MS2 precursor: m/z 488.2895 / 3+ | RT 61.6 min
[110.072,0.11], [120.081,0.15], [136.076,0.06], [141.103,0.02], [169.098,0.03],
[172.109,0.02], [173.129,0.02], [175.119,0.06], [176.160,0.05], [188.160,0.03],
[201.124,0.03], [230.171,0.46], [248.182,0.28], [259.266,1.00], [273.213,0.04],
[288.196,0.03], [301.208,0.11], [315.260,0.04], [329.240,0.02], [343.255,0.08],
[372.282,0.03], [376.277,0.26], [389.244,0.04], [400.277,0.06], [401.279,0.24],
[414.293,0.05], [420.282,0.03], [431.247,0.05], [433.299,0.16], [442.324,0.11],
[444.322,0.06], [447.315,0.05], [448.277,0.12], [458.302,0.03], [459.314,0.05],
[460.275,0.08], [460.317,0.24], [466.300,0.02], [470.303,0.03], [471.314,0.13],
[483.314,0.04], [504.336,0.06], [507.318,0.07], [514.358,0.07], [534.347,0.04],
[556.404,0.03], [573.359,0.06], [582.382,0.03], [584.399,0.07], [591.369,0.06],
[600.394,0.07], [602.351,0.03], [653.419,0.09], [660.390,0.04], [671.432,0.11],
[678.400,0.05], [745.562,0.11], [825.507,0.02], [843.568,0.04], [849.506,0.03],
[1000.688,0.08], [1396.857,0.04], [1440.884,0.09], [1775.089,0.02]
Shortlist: {"[+229.1629]-LVPAGTGMMK[+229.1629]": "good, 90%"}
Monoisotopic mass: 1461.8453 Da
Mass error: +0.9 ppm
Explained intensity: 18%
Bonds covered: 5 of 9
Protein match: DNA-directed RNA polymerase subunit beta' (rpoC, P37871)
Location: 1170-1179
Neutral mass: 1461.847 Da
Stretches of unproven order: P3-G7
Identified fragments:
ion	m/z
intact tag	230.171
a1	315.260
b1	343.255
y1	376.277
b2	442.324
y2	507.318
b7	825.507

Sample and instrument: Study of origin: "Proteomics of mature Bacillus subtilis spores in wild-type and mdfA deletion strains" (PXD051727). Organism(s): Bacillus subtilis PY79. Recorded for this sample: strain: PY79; material: mature spores; extract: high pH reversed-phase peptide fraction; fraction: 7. Protease: trypsin. Spectrometer: Orbitrap Fusion.